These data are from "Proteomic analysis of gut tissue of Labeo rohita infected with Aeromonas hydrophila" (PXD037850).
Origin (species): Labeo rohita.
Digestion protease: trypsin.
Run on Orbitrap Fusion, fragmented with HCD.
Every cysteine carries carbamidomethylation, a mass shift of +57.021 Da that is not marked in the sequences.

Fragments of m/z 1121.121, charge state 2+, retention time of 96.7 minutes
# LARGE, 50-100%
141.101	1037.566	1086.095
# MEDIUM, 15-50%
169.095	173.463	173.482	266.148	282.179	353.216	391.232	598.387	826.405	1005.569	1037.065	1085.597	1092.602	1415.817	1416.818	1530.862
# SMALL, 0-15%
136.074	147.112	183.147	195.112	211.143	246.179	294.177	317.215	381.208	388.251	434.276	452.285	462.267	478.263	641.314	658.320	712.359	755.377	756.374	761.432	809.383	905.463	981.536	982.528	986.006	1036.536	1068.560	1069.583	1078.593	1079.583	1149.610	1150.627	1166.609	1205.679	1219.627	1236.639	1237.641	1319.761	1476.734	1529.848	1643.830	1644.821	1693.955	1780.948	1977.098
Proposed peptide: APPPVSYNPILSPFYPLAAVK (0.99)
Mods: none | Calculated mass: 2240.2245 Da | Explained intensity: 64% | Backbone bonds with an ion: 14 of 20 | Stretches of unproven order: P4-V5, S6-Y7, P9-I10, P13-Y15, P16-L17
Identified fragments:
m/z 147.112: y1
m/z 246.179: y2
m/z 317.215: y3
m/z 388.251: y4
m/z 598.387: y6
m/z 1005.569: y9
m/z 1092.602: y10
m/z 1205.679: y11
m/z 1415.817: y13
m/z 1529.848: y14
m/z 1037.065: y19²⁺
m/z 1085.597: y20²⁺
m/z 169.095: b2
m/z 266.148: b3
m/z 462.267: b5
m/z 712.359: b7
m/z 826.405: b8
m/z 1036.536: b10
m/z 1149.610: b11
m/z 1236.639: b12
m/z 1643.830: b15
m/z 809.383: b8-NH3
m/z 1219.627: b12-NH3
m/z 141.101: a2
m/z 183.147: int(PI-CO)
m/z 195.112: int(PP)
m/z 211.143: int(PI)
m/z 282.179: int(PLA)
m/z 294.177: int(PPV)
m/z 353.216: int(PLAA)
m/z 381.208: int(PPVS)
m/z 391.232: int(PPPV)
m/z 452.285: int(PLAAV)
m/z 478.263: int(PPPVS)
m/z 136.074: imm Y
m/z 1237.641: b12 13C
m/z 1416.818: y13 13C
m/z 1530.862: y14 13C
m/z 1644.821: b15 13C